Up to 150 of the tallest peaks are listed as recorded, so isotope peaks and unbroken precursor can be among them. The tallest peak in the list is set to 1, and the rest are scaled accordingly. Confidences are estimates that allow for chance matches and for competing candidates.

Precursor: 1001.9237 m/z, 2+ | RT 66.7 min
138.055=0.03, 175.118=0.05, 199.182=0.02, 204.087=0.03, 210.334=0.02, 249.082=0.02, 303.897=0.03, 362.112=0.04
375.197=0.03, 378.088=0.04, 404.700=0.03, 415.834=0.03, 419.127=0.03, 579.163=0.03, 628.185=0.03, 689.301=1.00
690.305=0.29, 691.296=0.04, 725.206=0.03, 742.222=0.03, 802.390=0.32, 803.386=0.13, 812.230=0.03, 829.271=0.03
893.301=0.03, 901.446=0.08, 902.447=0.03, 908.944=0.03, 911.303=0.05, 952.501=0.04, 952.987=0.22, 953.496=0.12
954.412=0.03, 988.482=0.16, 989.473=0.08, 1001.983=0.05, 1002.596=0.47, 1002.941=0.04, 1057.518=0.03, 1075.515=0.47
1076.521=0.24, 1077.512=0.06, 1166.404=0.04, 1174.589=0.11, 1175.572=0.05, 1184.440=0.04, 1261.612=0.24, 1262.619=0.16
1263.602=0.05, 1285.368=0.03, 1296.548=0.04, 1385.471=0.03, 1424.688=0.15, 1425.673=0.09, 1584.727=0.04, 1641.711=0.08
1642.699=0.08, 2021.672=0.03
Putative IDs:
1) NSC(cam)GC(cam)YSVSSVLPGC(cam)AER, very high, 99%
Monoisotopic mass: 2001.8343 Da | Intensity explained: 66% | Bonds covered: 12 of 17 | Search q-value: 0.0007 | Precursor neutral mass: 2001.833 Da | Peptide ends: one end was not made by the enzyme
Ions assigned:
* 689.301 = y6+
* 1075.515 = y10+
* 802.390 = y7+
* 690.305 = y6+ isotope
* 1076.521 = y10+ isotope
* 1261.612 = y12+
* 988.482 = y9+
* 1262.619 = y12+ isotope
* 1424.688 = y13+
* 1174.589 = y11+
* 1641.711 = y15+
* 901.446 = y8+
* 911.303 = b8-NH3+
* 175.118 = y1+
* 378.088 = int C(cam)GC(cam)
* 1296.548 = b12-H2O+
* 362.112 = b3+
* 1584.727 = y14+
* 1184.440 = b11-NH3+
* 725.206 = b6-NH3+
* 579.163 = b5+
* 812.230 = b7-NH3+
* 1057.518 = y10-H2O+
* 419.127 = b4+
* 742.222 = b6+
* 902.447 = y8+ isotope
* 829.271 = b7+
* 375.197 = y3+

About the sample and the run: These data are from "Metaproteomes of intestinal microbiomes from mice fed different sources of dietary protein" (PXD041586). Recorded for this sample: strain: C57BL/6J; material: feces; treatment: 20% casein protein diet. For digestion, trypsin was used. Acquisition: HCD on Q Exactive HF.